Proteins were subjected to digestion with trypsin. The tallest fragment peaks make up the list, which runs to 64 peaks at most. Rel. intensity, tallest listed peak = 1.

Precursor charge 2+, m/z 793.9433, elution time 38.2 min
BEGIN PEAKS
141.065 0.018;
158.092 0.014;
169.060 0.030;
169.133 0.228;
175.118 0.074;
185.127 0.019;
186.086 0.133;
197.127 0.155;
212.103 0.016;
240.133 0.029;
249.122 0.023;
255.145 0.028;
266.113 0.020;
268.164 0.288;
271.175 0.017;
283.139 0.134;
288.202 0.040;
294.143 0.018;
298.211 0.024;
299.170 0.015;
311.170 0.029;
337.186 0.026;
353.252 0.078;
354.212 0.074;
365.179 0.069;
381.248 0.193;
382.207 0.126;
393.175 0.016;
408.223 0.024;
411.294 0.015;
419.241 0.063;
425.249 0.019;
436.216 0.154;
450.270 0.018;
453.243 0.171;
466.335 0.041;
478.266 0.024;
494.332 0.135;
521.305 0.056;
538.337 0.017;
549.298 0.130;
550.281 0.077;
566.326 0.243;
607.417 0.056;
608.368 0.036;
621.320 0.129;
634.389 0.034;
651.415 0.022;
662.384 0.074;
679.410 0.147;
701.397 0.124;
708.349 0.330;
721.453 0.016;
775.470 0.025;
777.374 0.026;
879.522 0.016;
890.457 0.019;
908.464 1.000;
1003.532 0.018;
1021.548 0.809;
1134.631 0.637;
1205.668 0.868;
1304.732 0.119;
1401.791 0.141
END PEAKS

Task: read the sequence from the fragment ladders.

The precursor is at m/z 793.9433, its charge is 2+, and its neutral mass is 1585.872 Da.

With water plus a proton (19.018) as the starting point, the y ladder from the C-terminus reads:
y1 175.118: +156.100 = R
y2 288.202: +113.084 = L/I
y3 419.241: +131.039 = M
y4 550.281: +131.040 = M
y5 621.320: +71.039 = A
y6 708.349: +87.029 = S
y8 908.464: +200.115 = possibly L/I + S, or T + V (order not shown)
y9 1021.548: +113.084 = L/I
y10 1134.631: +113.083 = L/I
y11 1205.668: +71.037 = A
y12 1304.732: +99.064 = V
y13 1401.791: +97.059 = P
The whole peptide (MH+) lies 185.09 above the last y ion, matching possibly A + N, or G + Q (order not shown)

Reading the b ions from the N-terminus, with a proton (1.007) as the start:
b2 186.086: +185.079 = possibly A + N, or G + Q (order not shown)
b3 283.139: +97.053 = P
b4 382.207: +99.068 = V
b5 453.243: +71.036 = A
b6 566.326: +113.083 = L/I
b7 679.410: +113.084 = L/I
b9 879.522: +200.112 = possibly L/I + S, or T + V (order not shown)

These singly charged ions give only part of the sequence: [185.079 Da]PVALL[200.112 Da]SAMMLR. Read L as L or I.

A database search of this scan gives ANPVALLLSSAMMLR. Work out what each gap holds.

The gap of 185.079 is AN, calculated 185.080.
The gap of 200.112 is LS, calculated 200.116.
Total: 1585.868 Da calculated, 1585.872 Da from the precursor.

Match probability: 98%
Ion assignments: 175.118 -> y1; 288.202 -> y2; 419.241 -> y3; 550.281 -> y4; 621.320 -> y5; 708.349 -> y6; 908.464 -> y8; 1021.548 -> y9; 1134.631 -> y10; 1205.668 -> y11; 1304.732 -> y12; 1401.791 -> y13; 701.397 -> y13++; 186.086 -> b2; 283.139 -> b3; 382.207 -> b4; 453.243 -> b5; 566.326 -> b6; 679.410 -> b7; 879.522 -> b9; 271.175 -> y2-NH3; 777.374 -> y7-H2O; 890.457 -> y8-H2O; 1003.532 -> y9-H2O; 169.060 -> b2-NH3; 266.113 -> b3-NH3; 365.179 -> b4-NH3; 436.216 -> b5-NH3; 549.298 -> b6-NH3; 662.384 -> b7-NH3; 775.470 -> b8-NH3; 158.092 -> a2; 255.145 -> a3; 354.212 -> a4; 425.249 -> a5; 651.415 -> a7; 169.133 -> int(PV-CO); 185.127 -> int(AL); 197.127 -> int(PV); 212.103 -> int(NP); 268.164 -> int(PVA); 298.211 -> int(ALL); 311.170 -> int(NPV); 381.248 -> int(PVAL); 411.294 -> int(ALLL); 494.332 -> int(PVALL); 607.417 -> int(PVALLL)